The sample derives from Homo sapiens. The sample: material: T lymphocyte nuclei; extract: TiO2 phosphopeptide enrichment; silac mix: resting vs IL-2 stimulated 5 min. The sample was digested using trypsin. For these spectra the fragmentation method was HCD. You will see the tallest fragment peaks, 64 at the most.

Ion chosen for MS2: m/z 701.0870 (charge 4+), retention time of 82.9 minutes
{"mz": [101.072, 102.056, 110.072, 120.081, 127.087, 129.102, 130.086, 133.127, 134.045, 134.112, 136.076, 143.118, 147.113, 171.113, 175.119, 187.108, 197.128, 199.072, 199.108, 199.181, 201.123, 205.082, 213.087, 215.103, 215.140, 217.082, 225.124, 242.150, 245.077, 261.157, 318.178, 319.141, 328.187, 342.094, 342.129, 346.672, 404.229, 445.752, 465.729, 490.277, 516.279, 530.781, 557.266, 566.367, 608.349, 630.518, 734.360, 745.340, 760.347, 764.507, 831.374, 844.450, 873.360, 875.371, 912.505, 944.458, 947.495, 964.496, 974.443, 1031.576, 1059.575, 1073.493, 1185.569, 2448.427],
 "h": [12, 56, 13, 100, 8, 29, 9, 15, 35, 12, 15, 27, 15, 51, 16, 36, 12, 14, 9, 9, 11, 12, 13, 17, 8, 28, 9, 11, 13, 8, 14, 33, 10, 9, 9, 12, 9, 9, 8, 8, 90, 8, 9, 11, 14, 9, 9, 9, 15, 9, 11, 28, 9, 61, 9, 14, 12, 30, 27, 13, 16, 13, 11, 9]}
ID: FGNIC(+57.02)VVRLPPNTNDEVDEDPTGNK picked at isotope +1
Certainty: highly likely, 85%
Alternatives: other, less likely, 15%
Modified residues: carbamidomethylation on C5
Chemical formula: C118H186N34O43S
Theoretical neutral mass: 2799.3134 Da
Protein's organism: Homo sapiens
Precursor neutral mass: 2800.319 Da (M+1 peak)
Order not shown by the fragments: F1-N3, I4-L9, P10-E16, E19-D20, P21-T22
Fragment ions: y1 = 147.113; y2 = 261.157; y3 = 318.178; y5 = 516.279; y7 = 760.347; y8 = 875.371; y9 = 974.443; b3 = 319.141; b9 = 1059.575; y1-H2O = 129.102; y1-NH3 = 130.086; a9 = 1031.576; internal EDP = 342.129; imm E = 102.056; imm F = 120.081